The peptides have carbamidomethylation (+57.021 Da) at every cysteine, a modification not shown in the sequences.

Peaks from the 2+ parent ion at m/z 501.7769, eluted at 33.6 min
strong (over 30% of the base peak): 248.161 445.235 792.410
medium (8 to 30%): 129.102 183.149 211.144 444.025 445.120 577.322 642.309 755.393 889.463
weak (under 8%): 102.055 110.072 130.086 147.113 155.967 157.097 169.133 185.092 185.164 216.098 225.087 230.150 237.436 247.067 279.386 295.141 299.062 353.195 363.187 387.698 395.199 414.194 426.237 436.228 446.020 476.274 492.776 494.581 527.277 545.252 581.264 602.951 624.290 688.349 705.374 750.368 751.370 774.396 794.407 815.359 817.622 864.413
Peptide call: LPSQTIDTK
Assignment confidence: 99%
Elemental formula: C43H75N11O16 | Cleavages seen: 8 of 8 | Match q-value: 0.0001 | Order not shown by the fragments: none
Peak identities:
147.113 → y1
248.161 → y2
363.187 → y3
476.274 → y4
577.322 → y5
705.374 → y6
353.195 → y6^2
792.410 → y7
889.463 → y8
445.235 → y8^2
211.144 → b2
426.237 → b4
527.277 → b5
755.393 → b7
129.102 → y1-H2O
130.086 → y1-NH3
230.150 → y2-H2O
688.349 → y6-NH3
774.396 → y7-H2O
387.698 → y7-H2O^2
436.228 → y8-H2O^2
183.149 → a2
492.776 → precursor-H2O^2
157.097 → internal PS-CO
185.092 → internal PS
216.098 → internal SQ
642.309 → internal PSQTID

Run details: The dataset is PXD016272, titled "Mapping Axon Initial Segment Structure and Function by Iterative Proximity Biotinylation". Derived from Rattus norvegicus. Conditions of this sample: strain: Sprague-Dawley; material: primary hippocampal neurons; extract: streptavidin pull-down of biotinylated proteins. The peptides come from proteins digested with trypsin. Fragmentation: HCD.